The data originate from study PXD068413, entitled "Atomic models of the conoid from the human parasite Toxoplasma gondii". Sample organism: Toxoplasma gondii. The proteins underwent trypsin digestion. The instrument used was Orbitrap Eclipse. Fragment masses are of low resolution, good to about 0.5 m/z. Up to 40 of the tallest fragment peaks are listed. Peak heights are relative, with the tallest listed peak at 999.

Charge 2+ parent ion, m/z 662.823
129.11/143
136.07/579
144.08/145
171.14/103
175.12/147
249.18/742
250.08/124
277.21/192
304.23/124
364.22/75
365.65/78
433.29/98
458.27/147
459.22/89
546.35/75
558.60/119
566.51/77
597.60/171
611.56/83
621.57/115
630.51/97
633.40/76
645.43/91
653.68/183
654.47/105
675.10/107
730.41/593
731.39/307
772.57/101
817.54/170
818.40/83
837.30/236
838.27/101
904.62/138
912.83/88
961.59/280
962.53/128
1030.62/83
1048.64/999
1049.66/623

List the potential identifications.
LYSGSSPSIEER
Probability: 0.99
Runners-up: none close

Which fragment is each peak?
mz,ion
175.12,y1 +R
304.23,y2 +E
433.29,y3 +E
546.35,y4 +I
633.40,y5 +S
730.41,y6 +P
365.65,y6++
817.54,y7 +S
904.62,y8 +S
961.59,y9 +G
1048.64,y10 +S
277.21,b2 +LY
364.22,b3 +S
1030.62,y10-H2O
597.60,y11-H2O++
249.18,a2
136.07,immonium Y
731.39,y6 M+1
818.40,y7 M+1
962.53,y9 M+1
1049.66,y10 M+1